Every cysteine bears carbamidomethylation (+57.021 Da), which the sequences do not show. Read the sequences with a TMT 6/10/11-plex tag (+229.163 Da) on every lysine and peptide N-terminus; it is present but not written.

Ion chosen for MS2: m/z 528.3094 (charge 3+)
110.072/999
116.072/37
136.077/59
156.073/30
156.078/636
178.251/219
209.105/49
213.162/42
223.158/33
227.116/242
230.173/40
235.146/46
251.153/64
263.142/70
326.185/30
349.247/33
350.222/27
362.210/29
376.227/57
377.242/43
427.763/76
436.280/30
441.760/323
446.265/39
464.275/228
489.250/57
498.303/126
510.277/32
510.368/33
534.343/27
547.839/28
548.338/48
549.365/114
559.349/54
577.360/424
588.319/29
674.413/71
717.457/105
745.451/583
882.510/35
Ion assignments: 110.072 imm H, 136.077 imm Y, 156.078 y1, 209.105 y2-H2O, 213.162 int(LV), 223.158 int(HL-CO), 227.116 y2, 230.173 whole tag, 235.146 int(VY-CO), 251.153 int(HL), 263.142 int(VY), 326.185 y3, 349.247 a1, 350.222 int(HLV), 362.210 int(VYV), 376.227 int(LVY), 377.242 b1, 436.280 a2, 441.760 b6^2, 446.265 b2-H2O, 464.275 b2, 489.250 y4, 498.303 b7^2, 547.839 b8^2, 549.365 a3, 559.349 b3-H2O, 577.360 b3, 588.319 y5, 674.413 b4, 717.457 a5, 745.451 b5, 882.510 b6
Match: FSIPAHLVYVAH - very high
Elemental formula: C74[13C]4H116N17[15N]O17 | Cleavages seen: 11 of 11 | Organism: Desulfitobacterium hafniense | Precursor neutral mass: 1581.906 Da | Specificity: one end was not made by the enzyme | Residues whose order the peaks leave open: none

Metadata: The sample was taken from Desulfitobacterium hafniense DCB-2. Experimental condition: strain: DCB-2; material: cells; extract: OFF-Gel peptide fraction; fraction: 10. The peptides result from digestion with trypsin. MS instrument: Orbitrap Fusion Lumos | fragmentation: HCD.